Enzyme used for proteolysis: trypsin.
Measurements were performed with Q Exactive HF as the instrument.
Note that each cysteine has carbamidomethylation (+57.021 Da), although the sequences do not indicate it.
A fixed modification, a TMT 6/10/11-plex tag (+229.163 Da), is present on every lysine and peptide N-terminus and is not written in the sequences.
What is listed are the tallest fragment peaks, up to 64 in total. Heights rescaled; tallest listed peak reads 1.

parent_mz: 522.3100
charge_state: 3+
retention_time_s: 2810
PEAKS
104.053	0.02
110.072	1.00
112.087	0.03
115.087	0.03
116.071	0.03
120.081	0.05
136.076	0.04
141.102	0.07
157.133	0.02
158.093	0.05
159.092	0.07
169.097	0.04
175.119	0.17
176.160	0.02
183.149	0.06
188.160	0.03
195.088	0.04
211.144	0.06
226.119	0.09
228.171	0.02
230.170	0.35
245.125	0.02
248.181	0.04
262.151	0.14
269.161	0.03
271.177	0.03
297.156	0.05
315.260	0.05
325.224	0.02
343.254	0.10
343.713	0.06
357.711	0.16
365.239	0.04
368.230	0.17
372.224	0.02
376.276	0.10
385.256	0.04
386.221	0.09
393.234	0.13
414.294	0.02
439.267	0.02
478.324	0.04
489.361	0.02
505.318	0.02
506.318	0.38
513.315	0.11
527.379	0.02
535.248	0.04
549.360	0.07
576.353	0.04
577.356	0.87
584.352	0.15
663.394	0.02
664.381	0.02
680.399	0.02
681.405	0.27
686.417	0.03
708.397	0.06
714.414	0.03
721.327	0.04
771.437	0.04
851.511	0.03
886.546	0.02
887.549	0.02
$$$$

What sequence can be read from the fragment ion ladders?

The precursor appears at m/z 522.3100 with charge 3+; its neutral mass is 1563.908 Da.

With water plus a proton (19.018) as the starting point, the y ladder from the C-terminus reads:
y1 175.119: +156.101 = R
y3 385.256: +210.137 = a gap, perhaps L/I + P
y? 513.315: +128.059 = a gap, perhaps Q, or A + G
y? 584.352: +71.037 = A
y? 681.405: +97.053 = P
y? 851.511: +170.106 = a gap, perhaps A + V, or G + L/I
Step from the final y ion to the whole peptide (MH+): 713.40 = a stretch that the mass alone does not identify

The b ions, taken from the N-terminus, build up from a proton (1.007):
b1 393.234: +392.227 = Y with the terminal +229.16
b2 506.318: +113.084 = L/I
b3 577.356: +71.038 = A
b4 714.414: +137.058 = H
b5 771.437: +57.023 = G

The complement of y 681.405 lies 113.08 from b 771.437: L/I

Partial sequence: YLAHGLPA[128.059 Da][210.137 Da]R. L stands for leucine or isoleucine, which have the same mass.

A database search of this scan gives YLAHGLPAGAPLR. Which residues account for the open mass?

- GA: calculated 128.059, observed 128.059
- PL: calculated 210.137, observed 210.137
Its calculated mass is 1563.909 Da, and the precursor gives 1563.908.

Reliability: secure
Matched peaks: immonium H = 110.07 | b3+ = 577.36 | b2+ = 506.32 | whole tag = 230.17 | y7+ = 681.41 | y3-NH3+ = 368.23 | y1+ = 175.12 | b4++ = 357.71 | y6+ = 584.35 | b1+ = 393.23 | y5+ = 513.32 | b5++ = 386.22 | internal PAG = 226.12 | internal PA-CO = 141.10 | a3+ = 549.36 | internal LP = 211.14 | internal LP-CO = 183.15 | internal PAGA = 297.16 | y1-NH3+ = 158.09 | y3+ = 385.26 | internal HG = 195.09 | a2+ = 478.32 | internal PA = 169.10 | b5+ = 771.44 | immonium Y = 136.08 | a1+ = 365.24 | y2-NH3+ = 271.18 | y9+ = 851.51 | b4+ = 714.41 | a4+ = 686.42 | immonium R-NH3 = 112.09 | y7-NH3+ = 664.38 | y4-NH3+ = 439.27